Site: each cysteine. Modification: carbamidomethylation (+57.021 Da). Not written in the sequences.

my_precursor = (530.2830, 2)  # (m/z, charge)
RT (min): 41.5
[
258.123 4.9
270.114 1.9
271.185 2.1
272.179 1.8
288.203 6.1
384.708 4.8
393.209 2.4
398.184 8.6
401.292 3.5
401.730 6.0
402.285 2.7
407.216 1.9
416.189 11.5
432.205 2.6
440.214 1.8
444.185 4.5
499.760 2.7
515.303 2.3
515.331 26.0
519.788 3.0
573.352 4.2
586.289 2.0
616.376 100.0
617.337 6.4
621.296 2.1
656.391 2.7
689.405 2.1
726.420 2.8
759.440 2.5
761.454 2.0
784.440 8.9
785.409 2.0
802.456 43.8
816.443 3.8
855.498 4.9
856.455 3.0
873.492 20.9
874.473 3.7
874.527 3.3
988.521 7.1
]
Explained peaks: 258.12 = int(AW), 288.20 = y2+, 401.29 = y3+, 401.73 = y6++, 416.19 = a4+, 444.19 = b4+, 515.33 = y4+, 616.38 = y5+, 784.44 = y6-H2O+, 802.46 = y6+, 873.49 = y7+, 988.52 = y8+
Assignment: ADAWTNLLR
Conf.: 0.99
Modified residues: none | Elemental formula: C47H74N14O14 | Bonds covered: 7 of 8 | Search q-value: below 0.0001 | Organism: Caulobacter vibrioides | Precursor neutral mass: 1058.551 Da | Residues the ladder does not order: L8-R9

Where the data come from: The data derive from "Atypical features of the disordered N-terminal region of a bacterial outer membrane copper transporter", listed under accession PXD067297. The sample was taken from Caulobacter vibrioides NA1000. Conditions of this sample: strain: NA1000; medium: PYE. The protease here was trypsin. MS used: timsTOF Pro.